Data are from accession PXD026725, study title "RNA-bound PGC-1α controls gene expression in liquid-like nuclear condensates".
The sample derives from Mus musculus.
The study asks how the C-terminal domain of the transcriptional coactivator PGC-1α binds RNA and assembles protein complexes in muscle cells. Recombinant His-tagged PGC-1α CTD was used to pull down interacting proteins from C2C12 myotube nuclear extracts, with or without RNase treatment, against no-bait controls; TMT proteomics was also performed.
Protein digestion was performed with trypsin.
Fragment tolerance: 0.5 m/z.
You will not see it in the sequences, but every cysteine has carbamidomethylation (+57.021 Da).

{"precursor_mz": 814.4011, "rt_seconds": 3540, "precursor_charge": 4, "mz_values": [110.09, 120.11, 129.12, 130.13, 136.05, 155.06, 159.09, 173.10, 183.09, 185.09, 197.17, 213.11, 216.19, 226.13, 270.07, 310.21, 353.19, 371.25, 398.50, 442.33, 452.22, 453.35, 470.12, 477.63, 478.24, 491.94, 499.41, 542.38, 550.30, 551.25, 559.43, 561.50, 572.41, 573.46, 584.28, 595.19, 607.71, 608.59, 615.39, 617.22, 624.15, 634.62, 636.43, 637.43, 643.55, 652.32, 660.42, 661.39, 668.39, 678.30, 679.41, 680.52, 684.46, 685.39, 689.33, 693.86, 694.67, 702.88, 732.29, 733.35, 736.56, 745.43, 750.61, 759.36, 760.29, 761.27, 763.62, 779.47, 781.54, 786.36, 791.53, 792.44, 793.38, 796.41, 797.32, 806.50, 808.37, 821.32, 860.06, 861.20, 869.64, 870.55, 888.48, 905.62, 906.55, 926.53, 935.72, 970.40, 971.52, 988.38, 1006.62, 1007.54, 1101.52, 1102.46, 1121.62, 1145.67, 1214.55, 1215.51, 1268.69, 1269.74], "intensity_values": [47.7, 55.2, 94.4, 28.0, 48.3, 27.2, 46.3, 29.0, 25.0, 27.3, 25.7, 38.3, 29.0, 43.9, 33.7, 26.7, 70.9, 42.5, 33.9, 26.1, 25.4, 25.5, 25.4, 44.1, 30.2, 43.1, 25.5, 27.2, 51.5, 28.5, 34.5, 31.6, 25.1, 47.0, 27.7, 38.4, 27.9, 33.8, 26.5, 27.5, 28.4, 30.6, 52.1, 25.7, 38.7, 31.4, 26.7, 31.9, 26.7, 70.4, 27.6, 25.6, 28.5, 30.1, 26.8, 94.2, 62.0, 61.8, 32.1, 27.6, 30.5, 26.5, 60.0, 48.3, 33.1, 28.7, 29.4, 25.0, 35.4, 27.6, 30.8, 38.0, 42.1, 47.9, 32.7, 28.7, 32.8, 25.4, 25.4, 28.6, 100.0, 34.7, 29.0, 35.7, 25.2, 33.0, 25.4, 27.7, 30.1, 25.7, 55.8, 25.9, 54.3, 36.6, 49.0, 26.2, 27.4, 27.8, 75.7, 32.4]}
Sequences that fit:
1. KGDVVHCWYTGTLPDGTVFDTNIQTSSKK (prob. 0.99)
Elemental formula: C143H220N38O47S
Mass error: +1.2 ppm
Matched intensity: 42%
Bond coverage: 18 of 28
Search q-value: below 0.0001
From protein: Peptidyl-prolyl cis-trans isomerase FKBP3 (Fkbp3, Q62446)
Organism: Mus musculus
Labelled peaks: 550.30: y(5), 678.30: y(6), 791.53: y(7), 905.62: y(8), 453.35: y(8)++, 1006.62: y(9), 1121.62: y(10), 561.50: y(10)++, 1268.69: y(11), 684.46: y(12)++, 763.62: y(14)++, 821.32: y(15)++, 869.64: y(16)++, 499.41: b(5), 636.43: b(6), 796.41: b(7), 491.94: b(8)++, 1145.67: b(9), 573.46: b(9)++, 652.32: b(11)++, 702.88: b(12)++, 759.36: b(13)++, 808.37: b(14)++, 860.06: b(23)+++, 129.12: y(1)-H2O, 660.42: y(6)-H2O, 888.48: y(8)-NH3, 779.47: b(7)-NH3, 110.09: immonium H, 120.11: immonium F, 136.05: immonium Y, 159.09: immonium W, 637.43: b(6) isotope, 679.41: y(6) isotope, 906.55: y(8) isotope, 1007.54: y(9) isotope, 1269.74: y(11) isotope